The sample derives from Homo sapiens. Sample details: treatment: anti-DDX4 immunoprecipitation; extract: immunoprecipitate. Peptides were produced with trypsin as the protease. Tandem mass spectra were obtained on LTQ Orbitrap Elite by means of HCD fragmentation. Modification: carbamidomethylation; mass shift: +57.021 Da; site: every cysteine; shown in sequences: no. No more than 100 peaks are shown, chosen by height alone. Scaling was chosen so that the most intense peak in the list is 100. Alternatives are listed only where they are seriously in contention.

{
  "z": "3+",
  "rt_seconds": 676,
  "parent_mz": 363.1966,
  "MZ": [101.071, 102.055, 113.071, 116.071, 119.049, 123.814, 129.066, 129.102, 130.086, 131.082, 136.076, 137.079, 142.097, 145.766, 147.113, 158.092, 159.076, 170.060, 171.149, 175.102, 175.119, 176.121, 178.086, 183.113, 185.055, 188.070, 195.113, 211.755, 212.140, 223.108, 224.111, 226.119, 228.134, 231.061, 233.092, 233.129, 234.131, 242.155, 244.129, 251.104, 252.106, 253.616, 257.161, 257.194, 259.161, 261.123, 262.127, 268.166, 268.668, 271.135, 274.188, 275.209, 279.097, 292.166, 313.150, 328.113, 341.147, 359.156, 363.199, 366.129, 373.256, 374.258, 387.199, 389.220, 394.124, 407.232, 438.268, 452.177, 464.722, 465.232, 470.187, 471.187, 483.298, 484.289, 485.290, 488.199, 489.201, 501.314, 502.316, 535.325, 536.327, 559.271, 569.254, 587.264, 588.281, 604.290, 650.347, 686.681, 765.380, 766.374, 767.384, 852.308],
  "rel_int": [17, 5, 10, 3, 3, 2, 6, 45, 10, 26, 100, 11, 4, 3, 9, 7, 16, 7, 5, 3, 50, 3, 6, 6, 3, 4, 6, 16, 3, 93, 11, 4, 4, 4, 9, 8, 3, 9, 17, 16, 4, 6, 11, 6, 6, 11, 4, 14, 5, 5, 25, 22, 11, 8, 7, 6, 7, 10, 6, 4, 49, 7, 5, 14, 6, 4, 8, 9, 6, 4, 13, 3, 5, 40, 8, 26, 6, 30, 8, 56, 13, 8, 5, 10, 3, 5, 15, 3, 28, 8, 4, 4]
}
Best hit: KDDEVQVVR, 99%
PTMs: none
Monoisotopic mass: 1086.5669 Da
Explained intensity: 32%
Order not fixed by the main ion series: K1-D2
Annotated peaks: Imm-Q at 101.071, Imm-E at 102.055, y1-NH3 at 158.092, y1 at 175.119, y1 M+1 at 176.121, b2-H2O at 226.119, b2 at 244.129, y2-NH3 at 257.161, y2 at 274.188, b3-H2O at 341.147, b3 at 359.156, precursor³⁺ at 363.199, y3 at 373.256, y3 M+1 at 374.258, b4-H2O at 470.187, b4-H2O M+1 at 471.187, y4-NH3 at 484.289, y4-NH3 M+1 at 485.290, b4 at 488.199, b4 M+1 at 489.201, y4 at 501.314, y4 M+1 at 502.316, a5 at 559.271, b5-H2O at 569.254, b5 at 587.264
Another precursor seems to contribute: ASYDDPYKK, 3+, precursor 362.84. Ions: y1 at 147.113, b2 at 159.076, y2 at 275.209, y3 at 438.268, y4 at 535.325, y5 at 650.347, y6 at 765.380